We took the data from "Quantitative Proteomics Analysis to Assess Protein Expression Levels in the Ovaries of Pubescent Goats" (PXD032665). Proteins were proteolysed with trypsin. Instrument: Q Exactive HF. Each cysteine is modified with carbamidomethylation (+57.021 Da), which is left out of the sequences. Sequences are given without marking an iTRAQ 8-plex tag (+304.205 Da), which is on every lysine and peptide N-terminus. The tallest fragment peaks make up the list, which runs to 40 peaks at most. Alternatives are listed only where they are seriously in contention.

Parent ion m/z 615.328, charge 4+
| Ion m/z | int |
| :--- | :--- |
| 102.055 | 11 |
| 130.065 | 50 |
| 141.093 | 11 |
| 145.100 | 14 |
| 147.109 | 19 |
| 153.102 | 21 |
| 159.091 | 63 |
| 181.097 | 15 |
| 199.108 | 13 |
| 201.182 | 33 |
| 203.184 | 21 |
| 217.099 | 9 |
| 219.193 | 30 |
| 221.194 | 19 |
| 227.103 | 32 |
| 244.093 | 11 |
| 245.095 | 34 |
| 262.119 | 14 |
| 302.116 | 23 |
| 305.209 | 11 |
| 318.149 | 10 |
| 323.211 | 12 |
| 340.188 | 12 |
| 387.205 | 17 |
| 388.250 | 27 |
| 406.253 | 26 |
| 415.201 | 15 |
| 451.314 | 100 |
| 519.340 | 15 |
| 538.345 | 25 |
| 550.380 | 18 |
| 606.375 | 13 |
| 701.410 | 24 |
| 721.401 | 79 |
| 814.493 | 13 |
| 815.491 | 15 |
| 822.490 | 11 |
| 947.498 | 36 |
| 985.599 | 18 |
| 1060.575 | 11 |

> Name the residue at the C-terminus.
Lysine, written K.

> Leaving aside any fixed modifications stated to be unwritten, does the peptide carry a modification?
The answer is no.

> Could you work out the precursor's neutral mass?
M = (m/z − 1.00728) × 4 = 2457.283 Da.

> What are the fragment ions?
m/z 102.055: Imm-E
m/z 159.091: Imm-W
m/z 305.209: tag ion
m/z 406.253: b1
m/z 451.314: y1
m/z 519.340: b2
m/z 550.380: y2
m/z 606.375: b3
m/z 721.401: b4
m/z 822.490: y5
m/z 947.498: b6
m/z 1060.575: b7

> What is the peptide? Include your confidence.
  TLSDPELFNEWTGNVK: 99%

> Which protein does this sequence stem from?
Aspartate aminotransferase (A0A8C2S9I0), residues 330 to 345 (shared; other genes: 2).

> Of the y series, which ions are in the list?
y1, y2 and y5.

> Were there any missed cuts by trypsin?
Count: 0.

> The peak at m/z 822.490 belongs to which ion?
The peak at m/z 822.490 is y5: the last 5 residues (TGNVK), charge 1+.